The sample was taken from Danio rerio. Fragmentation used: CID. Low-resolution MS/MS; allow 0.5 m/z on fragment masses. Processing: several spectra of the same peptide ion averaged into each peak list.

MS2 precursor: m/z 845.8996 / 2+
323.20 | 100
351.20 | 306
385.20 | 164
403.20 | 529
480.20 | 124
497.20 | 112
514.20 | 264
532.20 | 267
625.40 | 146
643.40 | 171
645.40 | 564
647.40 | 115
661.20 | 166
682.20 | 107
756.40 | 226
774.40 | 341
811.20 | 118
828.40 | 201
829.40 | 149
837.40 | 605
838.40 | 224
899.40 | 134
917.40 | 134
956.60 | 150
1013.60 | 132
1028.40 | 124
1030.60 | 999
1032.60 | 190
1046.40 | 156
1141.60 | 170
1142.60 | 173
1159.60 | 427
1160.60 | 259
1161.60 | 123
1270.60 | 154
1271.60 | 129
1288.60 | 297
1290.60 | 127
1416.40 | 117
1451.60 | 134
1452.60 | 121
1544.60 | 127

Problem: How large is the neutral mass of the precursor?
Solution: 1689.785 Da, found by subtracting 1.00728 from the m/z and multiplying the difference by 2.

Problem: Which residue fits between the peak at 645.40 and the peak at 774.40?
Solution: The step is 129.00; glutamate (E) has residue mass 129.04 and matches it.

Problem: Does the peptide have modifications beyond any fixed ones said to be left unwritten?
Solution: Yes, as follows: cyclisation to pyroglutamate on Q1.

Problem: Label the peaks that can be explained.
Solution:
* 645.40 = y6
* 774.40 = y7 +E
* 1030.60 = y10 +GQA
* 1159.60 = y11 +E
* 1451.60 = y13 +YE
* 661.20 = b5
* 917.40 = b8 +GQA
* 1046.40 = b9 +E
* 1544.60 = b14
* 756.40 = y7-H2O
* 514.20 = b4-H2O
* 643.40 = b5-H2O
* 899.40 = b8-H2O
* 1028.40 = b9-H2O
* 385.20 = b3-H2O or y4-H2O
* 403.20 = y4 or b3
* 532.20 = b4 or y5
* 828.40 = b7-H2O or y8-NH3
* 1141.60 = b10-H2O or y11-H2O
* 1142.60 = b10-NH3 or y11-NH3
* 1270.60 = b11-H2O or y12-H2O
* 1288.60 = y12 or b11
* 1160.60 = y11 isotope
* 1452.60 = y13 isotope

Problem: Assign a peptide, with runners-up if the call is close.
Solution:
#1 Q(-17.03)KYEEGQAELEGAQK (prob. 0.99)

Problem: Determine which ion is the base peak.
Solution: That's y10 at m/z 1030.60, in other words the last 10 residues (GQAELEGAQK), charge 1+.